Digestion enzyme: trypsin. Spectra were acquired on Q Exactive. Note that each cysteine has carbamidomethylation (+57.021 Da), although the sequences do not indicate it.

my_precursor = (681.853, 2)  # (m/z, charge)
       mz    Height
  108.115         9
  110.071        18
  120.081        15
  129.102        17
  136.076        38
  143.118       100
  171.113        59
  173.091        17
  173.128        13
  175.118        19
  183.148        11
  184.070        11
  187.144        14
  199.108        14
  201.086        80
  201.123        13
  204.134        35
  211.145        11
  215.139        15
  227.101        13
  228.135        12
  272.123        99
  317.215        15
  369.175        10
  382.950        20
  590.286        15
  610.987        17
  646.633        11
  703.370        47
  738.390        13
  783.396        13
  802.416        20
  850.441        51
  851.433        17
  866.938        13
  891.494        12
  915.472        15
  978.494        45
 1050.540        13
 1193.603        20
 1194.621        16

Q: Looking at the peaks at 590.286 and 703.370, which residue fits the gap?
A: Observed 113.084, residue mass 113.084, matched to leucine or isoleucine (L/I).

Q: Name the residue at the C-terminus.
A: R, that is, arginine.

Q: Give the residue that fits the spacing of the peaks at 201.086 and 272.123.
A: Observed difference: 71.037. Matching residue: alanine (A). Residue mass: 71.037.

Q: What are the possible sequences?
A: AEALQFLTEGQR, 0.99

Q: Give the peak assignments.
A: 175.118 = y1; 590.286 = y5; 703.370 = y6; 850.441 = y7; 978.494 = y8; 201.086 = b2; 272.123 = b3; 173.091 = a2; 120.081 = immonium F

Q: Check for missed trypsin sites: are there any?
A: Missed cleavages: none.

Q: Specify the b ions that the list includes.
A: b2 and b3.